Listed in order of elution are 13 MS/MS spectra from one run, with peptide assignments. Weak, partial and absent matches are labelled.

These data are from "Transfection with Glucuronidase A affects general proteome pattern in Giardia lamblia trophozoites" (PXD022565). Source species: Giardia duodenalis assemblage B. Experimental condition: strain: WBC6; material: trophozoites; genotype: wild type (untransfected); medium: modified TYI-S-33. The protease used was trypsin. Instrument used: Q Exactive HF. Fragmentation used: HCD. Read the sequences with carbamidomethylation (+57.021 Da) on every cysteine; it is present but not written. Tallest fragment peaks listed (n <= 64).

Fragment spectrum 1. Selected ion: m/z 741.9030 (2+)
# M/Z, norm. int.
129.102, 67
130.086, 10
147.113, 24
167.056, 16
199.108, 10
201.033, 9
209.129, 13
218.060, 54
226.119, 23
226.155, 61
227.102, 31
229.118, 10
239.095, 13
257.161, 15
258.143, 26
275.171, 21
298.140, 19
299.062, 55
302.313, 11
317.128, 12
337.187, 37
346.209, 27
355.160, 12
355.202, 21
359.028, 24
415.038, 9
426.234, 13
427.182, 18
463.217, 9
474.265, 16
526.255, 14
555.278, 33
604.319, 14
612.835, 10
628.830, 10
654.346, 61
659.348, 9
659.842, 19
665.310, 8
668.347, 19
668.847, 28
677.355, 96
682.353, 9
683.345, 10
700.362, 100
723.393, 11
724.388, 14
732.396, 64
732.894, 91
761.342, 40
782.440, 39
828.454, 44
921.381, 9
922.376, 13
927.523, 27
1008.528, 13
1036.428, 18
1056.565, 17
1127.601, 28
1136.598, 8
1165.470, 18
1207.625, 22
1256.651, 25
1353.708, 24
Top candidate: KPEAEVKPEQAQK selected as M+1
Estimated confidence: 99%
Calculated mass: 1480.7886 Da
Explained intensity: 76%
Bonds covered: 11 of 12
Labelled peaks: 147.113 (y1+); 275.171 (y2+); 346.209 (y3+); 474.265 (y4+); 700.362 (y6+); 828.454 (y7+); 927.523 (y8+); 1056.565 (y9+); 1127.601 (y10+); 1256.651 (y11+); 628.830 (y11++); 1353.708 (y12+); 677.355 (y12++); 226.155 (b2+); 355.202 (b3+); 426.234 (b4+); 555.278 (b5+); 654.346 (b6+); 782.440 (b7+); 1008.528 (b9+); 1136.598 (b10+); 1207.625 (b11+); 604.319 (b11++); 668.347 (b12++); 129.102 (y1-H2O+); 130.086 (y1-NH3+); 257.161 (y2-H2O+); 258.143 (y2-NH3+); 682.353 (y6-H2O+); 683.345 (y6-NH3+); 668.847 (y12-NH3++); 209.129 (b2-NH3+); 337.187 (b3-H2O+); 659.348 (b12-H2O++); 659.842 (b12-NH3++); 732.396 (prec-H2O++); 732.894 (prec-NH3++); 199.108 (PE-CO internal); 227.102 (PE internal); 229.118 (EV internal); 298.140 (PEA internal); 355.160 (PEQ internal); 427.182 (PEAE internal)

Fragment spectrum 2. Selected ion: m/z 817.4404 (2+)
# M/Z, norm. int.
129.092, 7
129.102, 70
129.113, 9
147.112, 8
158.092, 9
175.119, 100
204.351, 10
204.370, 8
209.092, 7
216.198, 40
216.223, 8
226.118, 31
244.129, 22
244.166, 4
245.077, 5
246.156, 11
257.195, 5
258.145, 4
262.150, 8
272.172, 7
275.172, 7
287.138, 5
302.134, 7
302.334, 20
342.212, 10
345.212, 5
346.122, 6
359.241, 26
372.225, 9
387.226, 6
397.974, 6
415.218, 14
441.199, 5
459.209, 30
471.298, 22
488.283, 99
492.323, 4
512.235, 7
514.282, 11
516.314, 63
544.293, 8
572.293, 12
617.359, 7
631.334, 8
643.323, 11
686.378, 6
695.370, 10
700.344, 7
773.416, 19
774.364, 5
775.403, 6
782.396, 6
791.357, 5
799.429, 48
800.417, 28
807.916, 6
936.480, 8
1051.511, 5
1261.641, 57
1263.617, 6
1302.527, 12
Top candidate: DKKPIDSYSQPVQK selected as M+1
Estimated confidence: 90%
Calculated mass: 1631.8519 Da
Explained intensity: 27%
Bonds covered: 8 of 13
Labelled peaks: 147.112 (y1+); 275.172 (y2+); 471.298 (y4+); 686.378 (y6+); 936.480 (y8+); 1051.511 (y9+); 1261.641 (y11+); 631.334 (y11++); 695.370 (y12++); 244.129 (b2+); 372.225 (b3+); 129.102 (y1-H2O+); 258.145 (y2-NH3+); 226.118 (b2-H2O+); 807.916 (prec-H2O++)

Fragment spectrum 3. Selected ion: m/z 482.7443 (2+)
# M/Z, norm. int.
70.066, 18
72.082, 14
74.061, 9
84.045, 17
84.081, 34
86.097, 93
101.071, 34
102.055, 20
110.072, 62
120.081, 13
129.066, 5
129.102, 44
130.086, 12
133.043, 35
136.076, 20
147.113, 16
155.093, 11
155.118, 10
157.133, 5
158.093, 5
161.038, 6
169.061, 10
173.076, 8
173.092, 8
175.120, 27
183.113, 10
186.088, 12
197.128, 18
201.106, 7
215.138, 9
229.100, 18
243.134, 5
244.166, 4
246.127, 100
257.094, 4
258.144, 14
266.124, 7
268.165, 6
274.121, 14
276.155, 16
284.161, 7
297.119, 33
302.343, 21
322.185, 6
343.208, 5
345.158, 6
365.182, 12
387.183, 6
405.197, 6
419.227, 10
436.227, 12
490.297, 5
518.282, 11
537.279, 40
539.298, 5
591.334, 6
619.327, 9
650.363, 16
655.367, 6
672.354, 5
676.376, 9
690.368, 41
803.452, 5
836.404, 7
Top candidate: CLATLEEK selected as M+1
Estimated confidence: 99%
Calculated mass: 962.4743 Da
Explained intensity: 48%
Bonds covered: 7 of 7
Labelled peaks: 147.113 (y1+); 276.155 (y2+); 405.197 (y3+); 518.282 (y4+); 619.327 (y5+); 690.368 (y6+); 803.452 (y7+); 274.121 (b2+); 345.158 (b3+); 129.102 (y1-H2O+); 130.086 (y1-NH3+); 258.144 (y2-H2O+); 387.183 (y3-H2O+); 672.354 (y6-H2O+); 133.043 (a1+); 246.127 (a2+); 74.061 (T immonium); 84.045 (E-H2O immonium); 84.081 (K-NH3 immonium); 86.097 (L/I immonium); 102.055 (E immonium)

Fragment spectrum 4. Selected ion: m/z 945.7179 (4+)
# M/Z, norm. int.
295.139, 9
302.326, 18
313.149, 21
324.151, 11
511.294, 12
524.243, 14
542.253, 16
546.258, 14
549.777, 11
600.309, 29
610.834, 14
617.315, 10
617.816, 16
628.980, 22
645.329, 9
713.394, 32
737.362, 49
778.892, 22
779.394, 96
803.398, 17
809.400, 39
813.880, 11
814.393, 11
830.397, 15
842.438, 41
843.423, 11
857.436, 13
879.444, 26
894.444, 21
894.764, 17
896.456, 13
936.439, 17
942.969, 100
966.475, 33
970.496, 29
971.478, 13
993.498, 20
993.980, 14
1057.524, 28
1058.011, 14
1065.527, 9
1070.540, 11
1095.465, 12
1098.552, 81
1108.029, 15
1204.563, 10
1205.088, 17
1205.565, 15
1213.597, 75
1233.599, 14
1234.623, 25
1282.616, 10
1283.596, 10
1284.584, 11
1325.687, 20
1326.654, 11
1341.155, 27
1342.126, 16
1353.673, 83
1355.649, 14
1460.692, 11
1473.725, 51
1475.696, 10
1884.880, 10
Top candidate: SRENILEQQPSAPNTGATPQSVPSSHVSPHVAQGDR selected as M+1
Estimated confidence: 99%
Calculated mass: 3777.8419 Da
Explained intensity: 63%
Bonds covered: 17 of 35
Labelled peaks: 546.258 (y5+); 645.329 (y6+); 879.444 (y8+); 966.475 (y9+); 1065.527 (y10+); 1473.725 (y14+); 737.362 (y14++); 894.444 (y17++); 942.969 (y18++); 628.980 (y18+++); 993.498 (y19++); 1057.524 (y21++); 1108.029 (y22++); 1213.597 (y24++); 809.400 (y24+++); 1341.155 (y27++); 600.309 (b5+); 713.394 (b6+); 842.438 (b7+); 970.496 (b8+); 1098.552 (b9+); 549.777 (b9++); 1353.673 (b12+); 1205.088 (y24-NH3++); 1460.692 (y29-NH3++); 1325.687 (a12+); 295.139 (QPS-H2O internal); 313.149 (QPS internal); 542.253 (PNTGAT internal)

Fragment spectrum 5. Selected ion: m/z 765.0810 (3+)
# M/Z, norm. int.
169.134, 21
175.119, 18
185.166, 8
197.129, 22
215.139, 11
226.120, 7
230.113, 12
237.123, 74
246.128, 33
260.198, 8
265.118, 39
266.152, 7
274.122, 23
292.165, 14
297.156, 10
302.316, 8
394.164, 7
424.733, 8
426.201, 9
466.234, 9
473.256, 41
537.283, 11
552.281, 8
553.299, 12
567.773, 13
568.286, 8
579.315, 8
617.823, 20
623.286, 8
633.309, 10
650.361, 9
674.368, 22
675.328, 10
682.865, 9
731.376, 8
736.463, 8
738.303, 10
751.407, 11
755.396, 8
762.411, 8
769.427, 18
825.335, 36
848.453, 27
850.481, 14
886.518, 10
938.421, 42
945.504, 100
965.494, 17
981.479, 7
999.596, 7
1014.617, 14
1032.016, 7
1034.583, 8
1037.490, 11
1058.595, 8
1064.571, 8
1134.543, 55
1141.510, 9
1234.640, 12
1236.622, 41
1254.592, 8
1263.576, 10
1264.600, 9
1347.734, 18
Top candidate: KKGAAPSEPPAAELPPSVAAFEK selected as M+1
Estimated confidence: 90%
Calculated mass: 2291.2161 Da
Explained intensity: 33%
Bonds covered: 7 of 22
Labelled peaks: 751.407 (y7+); 848.453 (y8+); 424.733 (y8++); 945.504 (y9+); 473.256 (y9++); 1058.595 (y10+); 762.411 (y15++); 769.427 (b8+); 1034.583 (b11+); 553.299 (b12++); 1234.640 (b13+); 617.823 (b13++); 1347.734 (b14+); 674.368 (b14++); 981.479 (y20-NH3++); 1064.571 (b22-H2O++); 266.152 (PPA internal); 297.156 (GAAP internal); 466.234 (PPAAE internal); 579.315 (PPAAEL internal)

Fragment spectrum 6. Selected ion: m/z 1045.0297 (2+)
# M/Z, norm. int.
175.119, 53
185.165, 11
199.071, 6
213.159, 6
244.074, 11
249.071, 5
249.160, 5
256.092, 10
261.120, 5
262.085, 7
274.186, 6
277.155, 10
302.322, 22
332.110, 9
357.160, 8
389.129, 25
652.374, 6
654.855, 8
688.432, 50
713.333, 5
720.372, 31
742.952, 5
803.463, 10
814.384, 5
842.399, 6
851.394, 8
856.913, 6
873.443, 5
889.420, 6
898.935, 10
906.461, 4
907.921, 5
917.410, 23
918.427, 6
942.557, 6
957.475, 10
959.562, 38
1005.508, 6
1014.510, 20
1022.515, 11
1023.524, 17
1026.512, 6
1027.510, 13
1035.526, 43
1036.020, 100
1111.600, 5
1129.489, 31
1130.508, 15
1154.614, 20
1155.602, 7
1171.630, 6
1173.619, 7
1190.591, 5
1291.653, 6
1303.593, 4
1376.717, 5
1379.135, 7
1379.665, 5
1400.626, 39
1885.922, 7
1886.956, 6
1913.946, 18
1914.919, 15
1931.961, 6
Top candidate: YLVSGEMHPDRDLTSIVR selected as M+1
Estimated confidence: 99%
Calculated mass: 2087.0470 Da
Explained intensity: 64%
Bonds covered: 11 of 17
Labelled peaks: 175.119 (y1+); 274.186 (y2+); 688.432 (y6+); 803.463 (y7+); 959.562 (y8+); 1171.630 (y10+); 654.855 (y11++); 720.372 (y12++); 856.913 (y15++); 906.461 (y16++); 277.155 (b2+); 917.410 (b8+); 1129.489 (b10+); 1400.626 (b12+); 851.394 (b15++); 1913.946 (b17+); 957.475 (b17++); 1154.614 (y10-NH3+); 1291.653 (y11-NH3+); 842.399 (b15-H2O++); 898.935 (b16-H2O++); 249.160 (a2+); 889.420 (a8+); 1035.526 (prec-H2O++); 1036.020 (prec-NH3++); 185.165 (LV-CO internal); 213.159 (LV internal)

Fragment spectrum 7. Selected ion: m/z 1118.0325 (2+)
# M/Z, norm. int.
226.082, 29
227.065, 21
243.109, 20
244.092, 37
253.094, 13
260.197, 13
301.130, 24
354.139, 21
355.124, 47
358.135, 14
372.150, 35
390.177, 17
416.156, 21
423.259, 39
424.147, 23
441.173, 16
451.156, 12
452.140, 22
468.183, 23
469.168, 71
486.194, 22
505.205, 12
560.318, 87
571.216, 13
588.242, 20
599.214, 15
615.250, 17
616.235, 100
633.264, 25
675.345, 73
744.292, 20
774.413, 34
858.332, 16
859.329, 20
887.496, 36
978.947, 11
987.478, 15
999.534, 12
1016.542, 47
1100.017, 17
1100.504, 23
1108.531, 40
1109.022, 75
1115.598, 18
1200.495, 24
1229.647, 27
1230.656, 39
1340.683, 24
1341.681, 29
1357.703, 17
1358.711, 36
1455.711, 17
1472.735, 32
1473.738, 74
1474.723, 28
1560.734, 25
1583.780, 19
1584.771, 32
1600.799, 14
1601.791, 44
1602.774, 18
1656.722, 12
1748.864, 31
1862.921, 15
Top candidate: QDQNFQDQNVELVDHYIK selected as M+2
Estimated confidence: 99%
Calculated mass: 2232.0447 Da
Explained intensity: 77%
Bonds covered: 15 of 17
Labelled peaks: 260.197 (y2+); 423.259 (y3+); 560.318 (y4+); 675.345 (y5+); 774.413 (y6+); 887.496 (y7+); 1016.542 (y8+); 1115.598 (y9+); 1229.647 (y10+); 1357.703 (y11+); 1472.735 (y12+); 1600.799 (y13+); 244.092 (b2+); 372.150 (b3+); 486.194 (b4+); 633.264 (b5+); 1340.683 (y11-NH3+); 1455.711 (y12-NH3+); 1583.780 (y13-NH3+); 226.082 (b2-H2O+); 227.065 (b2-NH3+); 354.139 (b3-H2O+); 355.124 (b3-NH3+); 468.183 (b4-H2O+); 469.168 (b4-NH3+); 615.250 (b5-H2O+); 616.235 (b5-NH3+); 744.292 (b6-NH3+); 858.332 (b7-H2O+); 859.329 (b7-NH3+); 1200.495 (b10-NH3+); 1656.722 (b14-NH3+); 243.109 (QN internal); 253.094 (DH internal); 301.130 (HY internal); 358.135 (DQN internal); 390.177 (QNF internal); 416.156 (DHY internal); 505.205 (DQNF internal); 1230.656 (y10+ isotope); 1341.681 (y11-NH3+ isotope); 1358.711 (y11+ isotope); 1473.738 (y12+ isotope); 1584.771 (y13-NH3+ isotope); 1601.791 (y13+ isotope)

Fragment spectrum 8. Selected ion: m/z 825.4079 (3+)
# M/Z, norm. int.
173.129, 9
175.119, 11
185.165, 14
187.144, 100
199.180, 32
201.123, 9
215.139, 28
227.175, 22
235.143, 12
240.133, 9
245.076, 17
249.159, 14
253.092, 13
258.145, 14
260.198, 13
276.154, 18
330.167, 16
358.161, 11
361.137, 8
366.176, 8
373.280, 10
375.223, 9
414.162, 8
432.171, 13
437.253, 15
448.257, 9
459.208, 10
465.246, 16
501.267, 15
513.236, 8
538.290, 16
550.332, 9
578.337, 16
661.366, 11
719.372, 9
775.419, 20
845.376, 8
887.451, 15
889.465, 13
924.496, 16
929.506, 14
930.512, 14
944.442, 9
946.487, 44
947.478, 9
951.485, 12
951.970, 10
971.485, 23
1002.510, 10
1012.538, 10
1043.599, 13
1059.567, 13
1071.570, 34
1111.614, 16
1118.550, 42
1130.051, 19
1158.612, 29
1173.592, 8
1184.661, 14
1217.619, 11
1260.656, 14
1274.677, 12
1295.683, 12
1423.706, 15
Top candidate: TLDELETYAAAHPDSCNLVLIK selected as M+1
Estimated confidence: 80%
Labelled peaks: 260.198 (y2+); 373.280 (y3+); 187.144 (y3++); 1158.612 (y10+); 1295.683 (y11+); 719.372 (y13++); 951.485 (y17++); 1130.051 (y20++); 215.139 (b2+); 330.167 (b3+); 459.208 (b4+); 929.506 (y8-NH3+); 358.161 (LDE internal); 930.512 (y8-NH3+ isotope)

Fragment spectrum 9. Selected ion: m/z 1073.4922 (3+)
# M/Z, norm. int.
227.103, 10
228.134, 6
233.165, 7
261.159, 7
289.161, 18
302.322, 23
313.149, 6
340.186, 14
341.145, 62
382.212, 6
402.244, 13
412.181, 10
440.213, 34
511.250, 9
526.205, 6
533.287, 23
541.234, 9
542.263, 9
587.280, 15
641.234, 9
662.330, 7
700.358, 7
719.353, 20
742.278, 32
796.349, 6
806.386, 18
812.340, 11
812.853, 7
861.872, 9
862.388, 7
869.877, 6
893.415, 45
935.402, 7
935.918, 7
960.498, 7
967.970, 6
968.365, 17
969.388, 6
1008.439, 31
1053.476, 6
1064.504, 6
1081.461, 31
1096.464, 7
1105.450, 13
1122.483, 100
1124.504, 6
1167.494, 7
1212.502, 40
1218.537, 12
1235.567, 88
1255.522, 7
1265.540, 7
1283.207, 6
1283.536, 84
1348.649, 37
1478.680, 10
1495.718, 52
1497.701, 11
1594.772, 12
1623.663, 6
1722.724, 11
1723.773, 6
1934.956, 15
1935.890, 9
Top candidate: GMEHADTPELMAPNEVFILNDSSGEMLNR selected as M+1
Estimated confidence: 99%
Calculated mass: 3216.4526 Da
Explained intensity: 84%
Bonds covered: 20 of 28
Labelled peaks: 289.161 (y2+); 402.244 (y3+); 533.287 (y4+); 662.330 (y5+); 719.353 (y6+); 806.386 (y7+); 893.415 (y8+); 1008.439 (y9+); 1122.483 (y10+); 1235.567 (y11+); 1348.649 (y12+); 1495.718 (y13+); 1594.772 (y14+); 967.970 (y17++); 526.205 (b5+); 641.234 (b6+); 742.278 (b7+); 968.365 (b9+); 1081.461 (b10+); 541.234 (b10++); 1212.502 (b11+); 1283.536 (b12+); 1623.663 (b15+); 812.340 (b15++); 1722.724 (b16+); 861.872 (b16++); 935.402 (b17++); 1105.450 (y10-NH3+); 1218.537 (y11-NH3+); 1478.680 (y13-NH3+); 1265.540 (b12-H2O+); 227.103 (PE internal); 228.134 (LN internal); 233.165 (FI-CO internal); 261.159 (FI internal); 340.186 (PEL internal); 341.145 (PNE internal); 412.181 (APNE internal); 440.213 (PNEV internal); 542.263 (PELMA internal); 587.280 (PNEVF internal)

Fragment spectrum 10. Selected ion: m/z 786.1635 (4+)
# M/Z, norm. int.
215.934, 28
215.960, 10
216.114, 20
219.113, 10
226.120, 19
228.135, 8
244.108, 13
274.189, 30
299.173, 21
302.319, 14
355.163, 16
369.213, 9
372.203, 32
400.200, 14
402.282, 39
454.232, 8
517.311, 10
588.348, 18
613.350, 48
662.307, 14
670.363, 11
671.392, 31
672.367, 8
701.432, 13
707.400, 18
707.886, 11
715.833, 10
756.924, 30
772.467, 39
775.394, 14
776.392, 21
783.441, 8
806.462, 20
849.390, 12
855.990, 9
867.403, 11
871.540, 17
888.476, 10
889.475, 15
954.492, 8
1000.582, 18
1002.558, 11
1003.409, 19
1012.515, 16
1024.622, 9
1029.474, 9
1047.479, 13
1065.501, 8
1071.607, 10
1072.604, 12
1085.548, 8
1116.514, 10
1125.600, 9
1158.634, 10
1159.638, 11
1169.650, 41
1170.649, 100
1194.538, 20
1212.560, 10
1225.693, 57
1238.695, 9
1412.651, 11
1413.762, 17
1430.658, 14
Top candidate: ETDPSVHTPTFFAVVVSTPQEVALADVRK selected as M+1
Estimated confidence: 99%
Calculated mass: 3139.6190 Da
Explained intensity: 41%
Bonds covered: 14 of 28
Labelled peaks: 402.282 (y3+); 517.311 (y4+); 588.348 (y5+); 701.432 (y6+); 772.467 (y7+); 871.540 (y8+); 1000.582 (y9+); 1225.693 (y11+); 613.350 (y11++); 1413.762 (y13+); 707.400 (y13++); 756.924 (y14++); 806.462 (y15++); 855.990 (y16++); 1065.501 (b10+); 1212.560 (b11+); 1430.658 (b13+); 715.833 (b13++); 849.390 (b8-H2O+); 1047.479 (b10-H2O+); 1194.538 (b11-H2O+); 1412.651 (b13-H2O+); 355.163 (PQE internal); 454.232 (PQEV internal)

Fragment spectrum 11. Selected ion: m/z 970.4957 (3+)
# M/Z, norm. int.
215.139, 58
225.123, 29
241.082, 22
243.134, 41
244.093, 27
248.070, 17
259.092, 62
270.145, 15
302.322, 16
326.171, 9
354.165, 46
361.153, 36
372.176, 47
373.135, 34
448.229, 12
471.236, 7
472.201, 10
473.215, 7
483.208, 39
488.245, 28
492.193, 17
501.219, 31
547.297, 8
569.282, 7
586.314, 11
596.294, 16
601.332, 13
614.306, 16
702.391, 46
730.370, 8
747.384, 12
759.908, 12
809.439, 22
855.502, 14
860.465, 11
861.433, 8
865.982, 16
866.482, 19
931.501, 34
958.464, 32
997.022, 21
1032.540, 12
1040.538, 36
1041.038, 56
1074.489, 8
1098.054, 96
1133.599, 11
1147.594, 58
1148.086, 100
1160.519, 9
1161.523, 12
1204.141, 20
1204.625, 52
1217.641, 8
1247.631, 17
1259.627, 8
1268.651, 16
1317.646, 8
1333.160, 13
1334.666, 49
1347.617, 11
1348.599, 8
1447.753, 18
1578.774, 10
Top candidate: ELEELVDSMMIVDYTQRPSAAQLIR selected as M+2
Estimated confidence: 99%
Calculated mass: 2906.4518 Da
Explained intensity: 63%
Bonds covered: 13 of 24
Labelled peaks: 855.502 (y8+); 702.391 (y12++); 759.908 (y13++); 809.439 (y14++); 865.982 (y15++); 931.501 (y16++); 997.022 (y17++); 1040.538 (y18++); 1098.054 (y19++); 1147.594 (y20++); 1204.141 (y21++); 1268.651 (y22++); 1333.160 (y23++); 243.134 (b2+); 372.176 (b3+); 501.219 (b4+); 614.306 (b5+); 225.123 (b2-H2O+); 354.165 (b3-H2O+); 483.208 (b4-H2O+); 596.294 (b5-H2O+); 215.139 (a2+); 241.082 (EE-H2O internal); 259.092 (EE internal); 866.482 (y15++ isotope); 1041.038 (y18++ isotope); 1148.086 (y20++ isotope)

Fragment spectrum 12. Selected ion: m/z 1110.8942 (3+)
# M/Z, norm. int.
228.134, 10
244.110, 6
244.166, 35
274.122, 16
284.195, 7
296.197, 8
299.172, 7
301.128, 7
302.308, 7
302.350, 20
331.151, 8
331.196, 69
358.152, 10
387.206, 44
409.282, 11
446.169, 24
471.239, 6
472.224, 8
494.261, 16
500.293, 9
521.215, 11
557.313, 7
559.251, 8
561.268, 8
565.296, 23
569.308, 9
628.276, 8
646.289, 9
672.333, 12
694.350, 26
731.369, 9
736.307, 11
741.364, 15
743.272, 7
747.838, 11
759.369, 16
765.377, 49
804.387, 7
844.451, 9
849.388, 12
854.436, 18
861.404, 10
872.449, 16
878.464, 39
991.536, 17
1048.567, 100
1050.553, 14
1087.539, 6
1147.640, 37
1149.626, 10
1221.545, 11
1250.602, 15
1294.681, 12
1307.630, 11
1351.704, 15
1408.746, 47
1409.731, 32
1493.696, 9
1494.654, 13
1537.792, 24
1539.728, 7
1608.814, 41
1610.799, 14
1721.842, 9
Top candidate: IICLGDSISQYGWNIAEGGFVGLLAEAYSPK selected as M+2
Estimated confidence: 98%
Calculated mass: 3327.6486 Da
Explained intensity: 74%
Bonds covered: 25 of 30
Labelled peaks: 244.166 (y2+); 331.196 (y3+); 494.261 (y4+); 565.296 (y5+); 694.350 (y6+); 765.377 (y7+); 878.464 (y8+); 991.536 (y9+); 1048.567 (y10+); 1147.640 (y11+); 1294.681 (y12+); 1351.704 (y13+); 1408.746 (y14+); 1537.792 (y15+); 1608.814 (y16+); 387.206 (b3+); 500.293 (b4+); 557.313 (b5+); 672.333 (b6+); 759.369 (b7+); 872.449 (b8+); 1087.539 (b10+); 1250.602 (b11+); 1307.630 (b12+); 1493.696 (b13+); 741.364 (b7-H2O+); 854.436 (b8-H2O+); 228.134 (NI internal); 244.110 (GW internal); 274.122 (IC internal); 284.195 (GLL internal); 299.172 (NIA internal); 301.128 (WN internal); 358.152 (GWN internal); 446.169 (CLGD internal); 521.215 (YGWN internal)

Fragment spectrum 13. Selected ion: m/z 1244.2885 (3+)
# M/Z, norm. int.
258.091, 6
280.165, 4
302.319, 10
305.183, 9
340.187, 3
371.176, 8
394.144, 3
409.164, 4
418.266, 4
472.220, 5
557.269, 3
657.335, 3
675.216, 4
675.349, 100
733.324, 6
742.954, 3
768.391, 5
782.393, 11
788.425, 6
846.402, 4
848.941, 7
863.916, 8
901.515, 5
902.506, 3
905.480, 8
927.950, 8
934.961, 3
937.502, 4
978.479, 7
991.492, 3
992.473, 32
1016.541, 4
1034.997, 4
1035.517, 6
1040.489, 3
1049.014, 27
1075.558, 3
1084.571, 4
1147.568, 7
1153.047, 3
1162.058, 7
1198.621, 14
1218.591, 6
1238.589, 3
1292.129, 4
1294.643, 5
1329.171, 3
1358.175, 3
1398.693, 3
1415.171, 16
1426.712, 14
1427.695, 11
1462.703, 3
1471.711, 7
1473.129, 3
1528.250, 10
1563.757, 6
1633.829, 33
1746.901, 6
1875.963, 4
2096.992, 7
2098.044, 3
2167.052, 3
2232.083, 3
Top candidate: DGDIRPLAVFNPMHYQELPELFMDLIPCITGK selected as M+1
Estimated confidence: 99%
Calculated mass: 3728.8405 Da
Explained intensity: 79%
Bonds covered: 19 of 31
Labelled peaks: 305.183 (y3+); 418.266 (y4+); 675.349 (y6+); 788.425 (y7+); 901.515 (y8+); 1016.541 (y9+); 1147.568 (y10+); 1294.643 (y11+); 1633.829 (y14+); 1746.901 (y15+); 1875.963 (y16+); 2167.052 (y18+); 557.269 (b5+); 937.502 (b9+); 1084.571 (b10+); 1198.621 (b11+); 1426.712 (b13+); 1563.757 (b14+); 782.393 (b14++); 863.916 (b15++); 927.950 (b16++); 992.473 (b17++); 2096.992 (b18+); 1049.014 (b18++); 1162.058 (b20++); 1218.591 (b21++); 1292.129 (b22++); 1415.171 (b24++); 1471.711 (b25++); 1528.250 (b26++); 657.335 (y6-H2O+); 1040.489 (b18-NH3++); 1153.047 (b20-H2O++); 1462.703 (b25-H2O++); 258.091 (PC internal); 340.187 (ELP internal); 371.176 (IPC internal); 394.144 (FMD internal); 472.220 (PCIT internal); 733.324 (PELFMD internal)